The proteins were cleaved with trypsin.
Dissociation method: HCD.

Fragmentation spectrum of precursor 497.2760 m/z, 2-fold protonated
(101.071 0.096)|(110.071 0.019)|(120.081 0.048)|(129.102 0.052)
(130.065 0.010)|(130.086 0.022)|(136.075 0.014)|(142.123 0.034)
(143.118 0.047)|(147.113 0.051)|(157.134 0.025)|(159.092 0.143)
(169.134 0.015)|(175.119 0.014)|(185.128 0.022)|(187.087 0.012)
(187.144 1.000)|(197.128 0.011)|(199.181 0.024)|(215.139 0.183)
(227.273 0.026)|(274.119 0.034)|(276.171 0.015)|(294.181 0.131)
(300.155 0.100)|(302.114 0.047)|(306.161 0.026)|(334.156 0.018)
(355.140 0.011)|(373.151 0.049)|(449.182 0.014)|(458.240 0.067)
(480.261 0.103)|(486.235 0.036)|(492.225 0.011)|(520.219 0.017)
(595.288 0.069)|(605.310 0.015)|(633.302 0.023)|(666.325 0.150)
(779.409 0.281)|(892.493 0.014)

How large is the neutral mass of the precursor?
Neutral mass = 2 × (m/z − 1.00728) = 992.537 Da.

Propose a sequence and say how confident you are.
TLLADWFK - 99%

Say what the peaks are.
120.08 is immonium F, 129.10 is y1-H2O, 130.09 is y1-NH3, 147.11 is y1, 157.13 is internal LA-CO, 159.09 is immonium W, 185.13 is internal LA, 187.14 is a2, 197.13 is b2-H2O, 215.14 is b2, 274.12 is internal DW-CO, 276.17 is y2-H2O, 294.18 is y2, 300.16 is internal LAD, 302.11 is internal DW, 306.16 is internal WF-CO, 334.16 is internal WF, 373.15 is internal ADW, 449.18 is internal DWF, 480.26 is y3, 486.24 is internal LADW, 520.22 is internal ADWF, 595.29 is y4, 666.33 is y5, 779.41 is y6, 892.49 is y7

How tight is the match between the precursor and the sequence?
Computed m/z 497.2738, giving +4.4 ppm error.

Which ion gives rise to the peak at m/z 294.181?
m/z 294.181 is labelled y2, which refers to the last 2 residues (FK), charge 1+.

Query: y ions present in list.
y1, y2, y3, y4, y5, y6 and y7.

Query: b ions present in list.
b2.